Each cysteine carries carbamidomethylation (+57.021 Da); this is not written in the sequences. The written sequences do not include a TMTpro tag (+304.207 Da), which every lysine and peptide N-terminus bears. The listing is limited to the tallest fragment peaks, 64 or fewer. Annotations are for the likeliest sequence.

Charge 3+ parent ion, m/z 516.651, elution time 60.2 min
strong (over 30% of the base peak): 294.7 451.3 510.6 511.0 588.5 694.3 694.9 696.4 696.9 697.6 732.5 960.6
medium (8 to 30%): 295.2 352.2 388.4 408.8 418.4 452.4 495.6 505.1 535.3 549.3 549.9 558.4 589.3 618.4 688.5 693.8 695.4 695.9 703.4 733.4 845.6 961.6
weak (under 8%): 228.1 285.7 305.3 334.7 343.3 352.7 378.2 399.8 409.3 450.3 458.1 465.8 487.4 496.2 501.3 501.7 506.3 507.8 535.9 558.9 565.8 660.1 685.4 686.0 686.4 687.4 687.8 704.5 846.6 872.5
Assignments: 294.7 -> y_2++, 352.2 -> y_3++, 408.8 -> y_4++, 418.4 -> b_1, 451.3 -> y_1, 452.4 -> y_1 13C, 465.8 -> y_5++, 487.4 -> b_2-H2O, 511.0 -> parent-H2O+++, 549.3 -> b_7++, 565.8 -> y_7++, 588.5 -> y_2, 589.3 -> y_2 13C, 618.4 -> b_3, 685.4 -> y_3-H2O, 703.4 -> y_3, 704.5 -> y_3 13C, 732.5 -> b_4, 733.4 -> b_4 13C, 845.6 -> b_5, 846.6 -> b_5 13C, 960.6 -> b_6, 961.6 -> b_6 13C
Top candidate: LSLNLDHK (confident)
Mods: only the fixed ones; Elemental formula: C57[13C]14H120N14[15N]4O19; Calculated monoisotopic mass: 1546.9328 Da; Cleavages seen: 6 of 7; Protein: Multifunctional procollagen lysine hydroxylase and glycosyltransferase LH3 (PLOD3, O60568); Location: 208-215; Species: Homo sapiens; Stretches of unproven order: S2-L3

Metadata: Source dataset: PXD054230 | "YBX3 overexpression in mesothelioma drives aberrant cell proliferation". Sample source (organism): Homo sapiens. The study examines changes in RNA-binding proteins in malignant pleural mesothelioma using orthogonal organic phase separation (OOPS). Interfaces (RNA-bound proteins) and inputs (total proteome) of three patient-derived mesothelioma cell lines and healthy primary control cells grown under standard conditions were TMT-multiplexed and analysed, with each deposited result covering all cell lines. Experimental condition: material: cultured cells; mixed conditions: mesothelioma patient-derived cell lines 7T, 8T, 13T and healthy primary control cells. The protein sample was treated with trypsin for digestion. The spectra come from Orbitrap Fusion Lumos, and fragmentation was by CID. Fragment m/z values are accurate only to about 0.5.